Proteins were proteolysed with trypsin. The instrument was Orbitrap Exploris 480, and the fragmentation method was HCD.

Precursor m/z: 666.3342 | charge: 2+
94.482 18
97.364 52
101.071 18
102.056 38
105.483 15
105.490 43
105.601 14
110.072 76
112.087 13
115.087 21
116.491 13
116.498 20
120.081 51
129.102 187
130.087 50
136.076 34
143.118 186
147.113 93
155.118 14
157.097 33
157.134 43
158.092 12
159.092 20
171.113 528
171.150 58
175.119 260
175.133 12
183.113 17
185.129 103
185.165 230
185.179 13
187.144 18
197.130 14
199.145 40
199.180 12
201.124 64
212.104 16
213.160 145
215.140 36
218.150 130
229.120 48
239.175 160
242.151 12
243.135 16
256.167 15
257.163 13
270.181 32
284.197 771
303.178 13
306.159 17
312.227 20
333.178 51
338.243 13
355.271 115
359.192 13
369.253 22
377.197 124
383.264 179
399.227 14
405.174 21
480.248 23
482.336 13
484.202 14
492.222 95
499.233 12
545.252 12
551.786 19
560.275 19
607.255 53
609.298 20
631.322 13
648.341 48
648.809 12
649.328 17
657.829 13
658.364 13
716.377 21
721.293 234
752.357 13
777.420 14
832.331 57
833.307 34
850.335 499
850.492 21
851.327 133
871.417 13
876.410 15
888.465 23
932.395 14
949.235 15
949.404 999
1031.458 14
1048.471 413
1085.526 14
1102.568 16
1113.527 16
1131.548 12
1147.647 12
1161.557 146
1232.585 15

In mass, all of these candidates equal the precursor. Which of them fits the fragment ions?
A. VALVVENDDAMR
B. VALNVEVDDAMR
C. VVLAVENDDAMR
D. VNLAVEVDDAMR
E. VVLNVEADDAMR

A, which is VALVVENDDAMR.

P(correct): 99%
Labelled peaks: 949.404 (y8), 284.197 (b3), 171.113 (b2), 850.335 (y7), 1048.471 (y9), 175.119 (y1), 721.293 (y6), 185.165 (int LV-CO), 143.118 (a2), 383.264 (b4), 1161.557 (y10), 213.160 (int LV), 377.197 (y3), 355.271 (a4), 185.129 (int AL), 492.222 (y4), 201.124 (int VE-CO), 171.150 (int VV-CO), 832.331 (y7-H2O), 607.255 (y5), 229.120 (int VE), 157.134 (int AL-CO), 199.145 (int VV), 102.056 (imm. E), 833.307 (y7-NH3), 312.227 (int LVV), 306.159 (y2), 1232.585 (y11), 482.336 (b5), 112.087 (imm. R-NH3), 158.092 (y1-NH3)